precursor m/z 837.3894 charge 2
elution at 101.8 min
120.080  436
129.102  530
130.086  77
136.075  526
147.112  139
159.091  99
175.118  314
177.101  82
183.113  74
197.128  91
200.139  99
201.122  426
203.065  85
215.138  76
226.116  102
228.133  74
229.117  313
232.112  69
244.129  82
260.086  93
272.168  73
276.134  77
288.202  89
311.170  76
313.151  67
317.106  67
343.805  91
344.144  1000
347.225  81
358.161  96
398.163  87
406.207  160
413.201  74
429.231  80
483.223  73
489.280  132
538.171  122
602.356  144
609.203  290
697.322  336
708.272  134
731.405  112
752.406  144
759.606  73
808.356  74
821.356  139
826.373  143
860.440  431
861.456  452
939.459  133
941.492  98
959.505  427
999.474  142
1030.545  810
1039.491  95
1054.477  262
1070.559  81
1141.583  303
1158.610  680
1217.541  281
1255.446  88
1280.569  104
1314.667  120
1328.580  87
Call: LDDIYDLEYQC[+57.0215]VK
Assignment confidence: 99%
Also possible: none close
Mods: carbamidomethylation on C11; Monoisotopic mass: 1672.7654 Da; Precursor error: -0.7 ppm; Explained intensity: 36%; Bonds covered: 9 of 12; Residues the ladder does not order: L1-D2, Y9-Q10, C11-V12
Marked peaks:
120.080  436 <?>
129.102  530 <y1-H2O>
130.086  77 <y1-NH3>
136.075  526 <imm(Y)>
147.112  139 <y1>
159.091  99 <?>
175.118  314 <?>
177.101  82 <?>
183.113  74 <?>
197.128  91 <?>
200.139  99 <?>
201.122  426 <a2>
203.065  85 <?>
215.138  76 <?>
226.116  102 <?>
228.133  74 <?>
229.117  313 <b2>
232.112  69 <?>
244.129  82 <?>
260.086  93 <?>
272.168  73 <?>
276.134  77 <?>
288.202  89 <?>
311.170  76 <?>
313.151  67 <?>
317.106  67 <?>
343.805  91 <?>
344.144  1000 <b3>
347.225  81 <?>
358.161  96 <internal-DLE>
398.163  87 <?>
406.207  160 <y3>
413.201  74 <?>
429.231  80 <?>
483.223  73 <?>
489.280  132 <?>
538.171  122 <?>
602.356  144 <?>
609.203  290 <?>
697.322  336 <y5>
708.272  134 <?>
731.405  112 <?>
752.406  144 <?>
759.606  73 <?>
808.356  74 <y6-H2O>
821.356  139 <?>
826.373  143 <y6>
860.440  431 <?>
861.456  452 <?>
939.459  133 <y7>
941.492  98 <?>
959.505  427 <?>
999.474  142 <?>
1030.545  810 <?>
1039.491  95 <?>
1054.477  262 <y8>
1070.559  81 <?>
1141.583  303 <?>
1158.610  680 <?>
1217.541  281 <y9>
1255.446  88 <?>
1280.569  104 <?>
1314.667  120 <?>
1328.580  87 <?>

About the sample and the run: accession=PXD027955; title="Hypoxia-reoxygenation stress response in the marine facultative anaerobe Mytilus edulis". Sample species: Mytilus edulis. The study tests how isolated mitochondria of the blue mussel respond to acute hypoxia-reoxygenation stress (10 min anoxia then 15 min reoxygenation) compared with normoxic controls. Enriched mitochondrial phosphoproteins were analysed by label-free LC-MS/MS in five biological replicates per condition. Recorded for this sample: material: digestive gland mitochondria; extract: phosphoprotein enrichment; treatment: hypoxia-reoxygenation (10 min anoxia, 15 min reoxygenation). Enzyme: trypsin. Spectra were acquired on Q Exactive.